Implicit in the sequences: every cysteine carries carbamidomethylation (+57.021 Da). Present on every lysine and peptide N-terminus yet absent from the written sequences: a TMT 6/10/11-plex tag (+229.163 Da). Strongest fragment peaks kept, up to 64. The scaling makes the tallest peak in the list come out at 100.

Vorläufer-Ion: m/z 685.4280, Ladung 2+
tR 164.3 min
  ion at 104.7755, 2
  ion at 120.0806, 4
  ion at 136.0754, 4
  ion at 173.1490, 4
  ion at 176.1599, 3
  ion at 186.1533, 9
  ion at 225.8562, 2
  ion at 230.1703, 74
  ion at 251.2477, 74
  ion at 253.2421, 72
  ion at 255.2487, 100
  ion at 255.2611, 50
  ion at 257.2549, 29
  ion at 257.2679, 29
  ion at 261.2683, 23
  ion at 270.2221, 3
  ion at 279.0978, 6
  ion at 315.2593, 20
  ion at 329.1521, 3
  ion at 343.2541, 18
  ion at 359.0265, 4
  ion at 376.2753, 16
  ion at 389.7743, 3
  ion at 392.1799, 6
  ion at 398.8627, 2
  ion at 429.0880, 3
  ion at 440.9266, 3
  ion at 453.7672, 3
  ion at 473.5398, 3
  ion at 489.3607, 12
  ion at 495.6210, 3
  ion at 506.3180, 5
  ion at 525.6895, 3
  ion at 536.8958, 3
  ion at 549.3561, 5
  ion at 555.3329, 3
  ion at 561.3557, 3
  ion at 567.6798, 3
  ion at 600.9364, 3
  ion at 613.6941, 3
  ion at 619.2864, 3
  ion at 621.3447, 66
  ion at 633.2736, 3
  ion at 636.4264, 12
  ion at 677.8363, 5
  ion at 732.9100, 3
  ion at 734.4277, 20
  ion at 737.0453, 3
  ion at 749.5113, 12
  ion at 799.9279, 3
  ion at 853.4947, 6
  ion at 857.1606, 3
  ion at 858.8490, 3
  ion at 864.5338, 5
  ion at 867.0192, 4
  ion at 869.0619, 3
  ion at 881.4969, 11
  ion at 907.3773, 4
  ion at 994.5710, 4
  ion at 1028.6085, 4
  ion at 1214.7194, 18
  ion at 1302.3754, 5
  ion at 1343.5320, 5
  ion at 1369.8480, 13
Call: LYDLFLK
Confidence: 0.98
Could also be: -
Modified residues: only the fixed ones
Monoisotopic mass: 1368.8423 Da
Backbone bonds with an ion: 6 of 6
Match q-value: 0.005
Observed mass: 1368.841 Da
Peak labels: F immonium 120.08; Y immonium 136.08; tag ion 230.17; a1 315.26; b1 343.25; y1 376.28; int. YDL 392.18; y2 489.36; b2 506.32; b3 621.34; y3 636.43; b4 734.43; y4 749.51; y5 864.53; b5 881.50; b6 994.57; prec 1369.85

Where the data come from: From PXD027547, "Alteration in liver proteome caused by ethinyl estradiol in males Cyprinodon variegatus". Species sampled: Cyprinodon variegatus. Protease used: trypsin. Analysis was carried out on LTQ Orbitrap Elite.